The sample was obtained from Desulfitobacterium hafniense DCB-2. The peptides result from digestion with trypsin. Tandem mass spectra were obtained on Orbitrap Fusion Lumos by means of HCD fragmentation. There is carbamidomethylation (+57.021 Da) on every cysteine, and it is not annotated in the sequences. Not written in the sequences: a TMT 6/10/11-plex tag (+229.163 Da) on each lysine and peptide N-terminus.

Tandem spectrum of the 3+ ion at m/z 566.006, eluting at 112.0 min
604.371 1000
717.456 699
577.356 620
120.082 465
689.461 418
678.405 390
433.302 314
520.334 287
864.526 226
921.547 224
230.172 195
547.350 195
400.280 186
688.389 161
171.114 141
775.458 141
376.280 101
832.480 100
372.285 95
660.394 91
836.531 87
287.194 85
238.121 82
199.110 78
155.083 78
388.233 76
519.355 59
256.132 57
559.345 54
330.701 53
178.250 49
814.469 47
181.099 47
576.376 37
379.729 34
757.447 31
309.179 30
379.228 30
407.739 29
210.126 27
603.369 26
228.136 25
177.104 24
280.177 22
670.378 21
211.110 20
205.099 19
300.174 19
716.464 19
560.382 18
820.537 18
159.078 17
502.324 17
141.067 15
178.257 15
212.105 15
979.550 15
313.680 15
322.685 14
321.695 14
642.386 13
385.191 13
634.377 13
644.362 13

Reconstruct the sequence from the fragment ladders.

Precursor: m/z 566.006; charge: 3+; neutral mass: 1694.996 Da.

y ladder, read from the C-terminal end, beginning with water plus a proton (19.018):
y1 376.280: +357.262 = K(+229.16)
y2 433.302: +57.022 = G
y3 520.334: +87.032 = S
y4 577.356: +57.022 = G
y5 678.405: +101.049 = T
y6 775.458: +97.053 = P
y7 832.480: +57.022 = G
y8 979.550: +147.070 = F
Gap between the last y ion and the whole peptide (MH+): 716.45 = residues left unassigned

The b-ion series, read from the N-terminus, with a start of 1.007 (one proton):
b1 287.194: +286.187 = G with the terminal +229.16
b2 400.280: +113.086 = L/I
b3 547.350: +147.070 = F
b4 604.371: +57.021 = G
b5 717.456: +113.085 = L/I
b6 864.526: +147.070 = F
b7 921.547: +57.021 = G

Answer: the peptide is GLFGIFGPTGSGK, with calculated mass 1694.976 Da. Note that the steps do not separate L from I.

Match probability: 99%
Ions assigned: 376.280 (y1 +K), 433.302 (y2 +G), 520.334 (y3 +S), 577.356 (y4 +G), 678.405 (y5 +T), 775.458 (y6 +P), 388.233 (y6++), 832.480 (y7 +G), 979.550 (y8 +F), 287.194 (b1 +G), 400.280 (b2 +L), 547.350 (b3 +F), 604.371 (b4 +G), 717.456 (b5 +I), 864.526 (b6 +F), 921.547 (b7 +G), 502.324 (y3-H2O), 559.345 (y4-H2O), 280.177 (y4-H2O++), 660.394 (y5-H2O), 330.701 (y5-H2O++), 757.447 (y6-H2O), 379.228 (y6-H2O++), 814.469 (y7-H2O), 407.739 (y7-H2O++), 372.285 (a2), 519.355 (a3), 576.376 (a4), 689.461 (a5), 836.531 (a6), 141.067 (internal TG-H2O), 155.083 (internal GP), 159.078 (internal TG), 171.114 (internal GI), 177.104 (internal FG-CO), 181.099 (internal PT-H2O), 199.110 (internal PT), 205.099 (internal FG), 238.121 (internal GPT-H2O), 256.132 (internal GPT), 120.082 (imm F), 230.172 (intact tag)